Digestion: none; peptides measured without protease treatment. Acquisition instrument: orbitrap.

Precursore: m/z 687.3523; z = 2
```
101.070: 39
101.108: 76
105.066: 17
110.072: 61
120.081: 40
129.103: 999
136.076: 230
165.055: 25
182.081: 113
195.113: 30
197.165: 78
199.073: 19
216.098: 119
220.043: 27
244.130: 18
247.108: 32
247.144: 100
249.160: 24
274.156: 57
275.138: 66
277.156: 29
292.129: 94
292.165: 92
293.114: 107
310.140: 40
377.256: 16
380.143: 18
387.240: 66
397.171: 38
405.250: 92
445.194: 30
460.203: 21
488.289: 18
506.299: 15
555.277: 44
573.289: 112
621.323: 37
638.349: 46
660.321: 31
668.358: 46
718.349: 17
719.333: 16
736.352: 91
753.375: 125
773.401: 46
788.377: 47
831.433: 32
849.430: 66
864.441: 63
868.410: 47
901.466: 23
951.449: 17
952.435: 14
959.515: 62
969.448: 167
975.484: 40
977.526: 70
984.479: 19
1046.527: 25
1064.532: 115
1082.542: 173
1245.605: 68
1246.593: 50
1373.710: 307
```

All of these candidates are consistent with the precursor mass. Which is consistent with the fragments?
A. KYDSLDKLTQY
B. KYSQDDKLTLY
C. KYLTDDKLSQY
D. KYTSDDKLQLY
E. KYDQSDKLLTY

C
Matched ions (b and y): 5 for A, 4 for B, 16 for C, 4 for D and 4 for E.

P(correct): 99%
Assigned peaks:
ion	m/z
y1	182.08
y2	310.14
y3	397.17
y5	638.35
y6	753.38
y7	868.41
y8	969.45
y9	1082.54
y10	1245.61
b2	292.17
b3	405.25
b4	506.30
b5	621.32
b6	736.35
b7	864.44
b8	977.53
y2-H2O	292.13
y2-NH3	293.11
y3-NH3	380.14
y8-H2O	951.45
y8-NH3	952.44
y9-H2O	1064.53
b2-H2O	274.16
b2-NH3	275.14
b3-H2O	387.24
b4-H2O	488.29
b6-H2O	718.35
b6-NH3	719.33
b8-H2O	959.52
a1	101.11
a3	377.26
internal SQ	216.10
internal DK	244.13
internal YL-CO	249.16
internal YL	277.16
internal LTDD	445.19
internal TDDK	460.20
Imm-Q	101.07
Imm-Y	136.08